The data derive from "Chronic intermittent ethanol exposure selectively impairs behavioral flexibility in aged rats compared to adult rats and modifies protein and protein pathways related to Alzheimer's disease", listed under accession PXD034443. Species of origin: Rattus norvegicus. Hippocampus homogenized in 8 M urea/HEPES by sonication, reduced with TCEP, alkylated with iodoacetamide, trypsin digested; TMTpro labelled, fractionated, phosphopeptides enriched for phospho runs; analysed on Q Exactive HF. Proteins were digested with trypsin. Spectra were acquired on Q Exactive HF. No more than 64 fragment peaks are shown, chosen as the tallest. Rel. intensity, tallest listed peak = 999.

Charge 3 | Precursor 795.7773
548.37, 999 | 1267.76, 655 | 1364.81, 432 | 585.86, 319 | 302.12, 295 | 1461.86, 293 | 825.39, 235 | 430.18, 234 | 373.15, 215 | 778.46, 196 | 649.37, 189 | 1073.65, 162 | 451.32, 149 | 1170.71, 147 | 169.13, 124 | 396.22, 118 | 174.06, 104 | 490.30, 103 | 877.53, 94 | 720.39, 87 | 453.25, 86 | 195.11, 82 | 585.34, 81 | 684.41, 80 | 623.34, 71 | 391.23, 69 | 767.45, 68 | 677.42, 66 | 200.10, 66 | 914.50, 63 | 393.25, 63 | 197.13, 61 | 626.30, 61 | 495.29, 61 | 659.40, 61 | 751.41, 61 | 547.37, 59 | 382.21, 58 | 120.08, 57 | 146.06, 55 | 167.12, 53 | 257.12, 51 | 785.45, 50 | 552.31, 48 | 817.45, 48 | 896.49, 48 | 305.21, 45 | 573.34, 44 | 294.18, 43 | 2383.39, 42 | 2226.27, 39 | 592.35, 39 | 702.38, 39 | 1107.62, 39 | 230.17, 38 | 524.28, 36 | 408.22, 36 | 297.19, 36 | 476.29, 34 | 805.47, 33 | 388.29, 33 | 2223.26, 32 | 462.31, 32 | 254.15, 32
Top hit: (ac)-MQAGPVQAVPPPPPVVTEPK(tmtpro)
Confidence: confident, 99%
Modified residues: acetylation on the N-terminus and a TMTpro tag on K20; Calculated monoisotopic mass: 2384.3098 Da; Error: +0.1 ppm; Bond coverage: 16 of 19; Protein match: Splicing factor 3A subunit 1 (Sf3a1, D3ZQM0); Protein positions: 1-20; Observed mass: 2384.310 Da
Fragment ions: 146.06 (a1), 167.12 (int PP-CO), 169.13 (int PV-CO), 174.06 (b1), 195.11 (int PP), 197.13 (int PV), 200.10 (int QA), 254.15 (int GPV), 257.12 (int QAG), 294.18 (int VPP), 302.12 (b2), 305.21 (cleaved tag), 373.15 (b3), 382.21 (int GPVQ), 391.23 (int VPPP), 393.25 (int PPVV), 396.22 (int PVQA), 430.18 (b4), 451.32 (y1), 490.30 (int PPPVV), 495.29 (int PVQAV), 548.37 (y2), 585.34 (int PPPPPV), 585.86 (y8++), 592.35 (int PVQAVP), 626.30 (b6), 659.40 (y3-H2O), 677.42 (y3), 778.46 (y4), 825.39 (b8), 877.53 (y5), 1073.65 (y7), 1170.71 (y8), 1267.76 (y9), 1364.81 (y10), 1461.86 (y11)